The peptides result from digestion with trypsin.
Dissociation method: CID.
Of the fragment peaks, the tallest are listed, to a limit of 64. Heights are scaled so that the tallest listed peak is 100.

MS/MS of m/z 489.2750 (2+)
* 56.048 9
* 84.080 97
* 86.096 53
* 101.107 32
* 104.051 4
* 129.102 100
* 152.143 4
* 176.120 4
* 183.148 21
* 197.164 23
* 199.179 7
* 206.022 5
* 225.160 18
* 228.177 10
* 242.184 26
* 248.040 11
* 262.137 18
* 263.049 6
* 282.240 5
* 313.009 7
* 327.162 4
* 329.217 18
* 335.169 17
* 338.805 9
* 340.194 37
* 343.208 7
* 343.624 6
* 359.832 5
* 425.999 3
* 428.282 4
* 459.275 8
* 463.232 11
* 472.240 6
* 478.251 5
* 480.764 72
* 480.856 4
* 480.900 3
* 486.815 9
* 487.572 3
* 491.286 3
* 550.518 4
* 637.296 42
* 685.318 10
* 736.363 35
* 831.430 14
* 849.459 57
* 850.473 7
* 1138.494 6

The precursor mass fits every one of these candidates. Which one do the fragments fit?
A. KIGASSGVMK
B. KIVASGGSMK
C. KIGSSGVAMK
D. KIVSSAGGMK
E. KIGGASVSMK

Selected: D, KIVSSAGGMK. Looking at matched b and y ions, we get 4 for A, 5 for B, 4 for C, 8 for D and 4 for E.

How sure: 99%
Identified fragments:
84.080,immonium K-NH3
86.096,immonium L/I
101.107,a1
104.051,immonium M
129.102,y1-H2O
225.160,b2-NH3
242.184,b2
335.169,y3
428.282,b4
463.232,y5
480.764,p-NH3 2+
637.296,y7
736.363,y8
831.430,b9
849.459,y9